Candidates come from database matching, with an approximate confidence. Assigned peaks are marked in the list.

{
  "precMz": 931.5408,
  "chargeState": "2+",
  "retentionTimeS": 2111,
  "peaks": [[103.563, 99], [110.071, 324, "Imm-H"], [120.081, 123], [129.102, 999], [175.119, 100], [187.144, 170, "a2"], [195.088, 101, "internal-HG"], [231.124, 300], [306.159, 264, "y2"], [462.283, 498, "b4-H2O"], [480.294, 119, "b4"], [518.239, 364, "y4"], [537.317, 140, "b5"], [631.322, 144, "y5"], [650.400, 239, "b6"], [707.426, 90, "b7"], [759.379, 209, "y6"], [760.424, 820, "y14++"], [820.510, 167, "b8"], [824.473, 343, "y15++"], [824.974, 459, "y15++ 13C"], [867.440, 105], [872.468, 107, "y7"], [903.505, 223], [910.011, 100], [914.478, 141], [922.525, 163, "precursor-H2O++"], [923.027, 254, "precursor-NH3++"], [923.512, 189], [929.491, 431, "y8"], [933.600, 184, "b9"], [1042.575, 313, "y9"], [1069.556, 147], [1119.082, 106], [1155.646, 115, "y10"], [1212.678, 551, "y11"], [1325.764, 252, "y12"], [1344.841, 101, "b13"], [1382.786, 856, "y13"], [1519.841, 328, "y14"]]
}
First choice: TLKHGLGLLGIQLPDRM (prob. 99%)
PTMs: none; Chemical formula: C83H144N24O22S; Bond coverage: 13 of 16; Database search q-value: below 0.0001; Species: Akkermansia muciniphila

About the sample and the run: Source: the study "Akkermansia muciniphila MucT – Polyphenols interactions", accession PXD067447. Species: Akkermansia muciniphila ATCC BAA-835. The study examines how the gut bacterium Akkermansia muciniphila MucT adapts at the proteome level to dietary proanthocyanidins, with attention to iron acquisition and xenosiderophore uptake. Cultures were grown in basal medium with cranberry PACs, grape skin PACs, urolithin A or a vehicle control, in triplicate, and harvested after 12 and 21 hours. Proteins were digested with trypsin. Setup: Orbitrap Exploris 480, HCD.